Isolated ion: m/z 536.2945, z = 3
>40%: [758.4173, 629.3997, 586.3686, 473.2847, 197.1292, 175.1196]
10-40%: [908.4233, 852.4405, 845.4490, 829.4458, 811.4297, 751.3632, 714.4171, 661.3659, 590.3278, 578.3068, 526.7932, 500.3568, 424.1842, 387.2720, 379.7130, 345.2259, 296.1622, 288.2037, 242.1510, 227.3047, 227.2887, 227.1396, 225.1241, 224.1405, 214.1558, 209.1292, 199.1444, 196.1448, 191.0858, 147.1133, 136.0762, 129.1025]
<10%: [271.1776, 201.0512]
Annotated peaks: 175.12 is y1 +R | 345.23 is y3 +AV | 473.28 is y4 +Q | 586.37 is y5 +L | 242.15 is b3 +ALG | 578.31 is b6 +HQA | 908.42 is b9 +SEN | 224.14 is b3-H2O | 214.16 is a3
Possible sequences:
1. ALGHQASENILQAVR: 99%
Modified residues: none | Theoretical neutral mass: 1605.8587 Da | Error: +1.8 ppm | Measured neutral mass: 1605.862 Da | Order not fixed by the main ion series: A1-G3, H4-A6, S7-N9, A13-V14

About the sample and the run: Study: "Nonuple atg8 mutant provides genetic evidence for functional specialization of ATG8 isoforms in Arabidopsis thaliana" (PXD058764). This one is from Arabidopsis thaliana. Sample details: strain: Col-0; material: seedlings, 7-day-old; extract: streptavidin pull-down of biotinylated proteins, on-bead trypsin digest. The digest was prepared with trypsin. Precursors were fragmented using HCD; instrument: Orbitrap Exploris 480.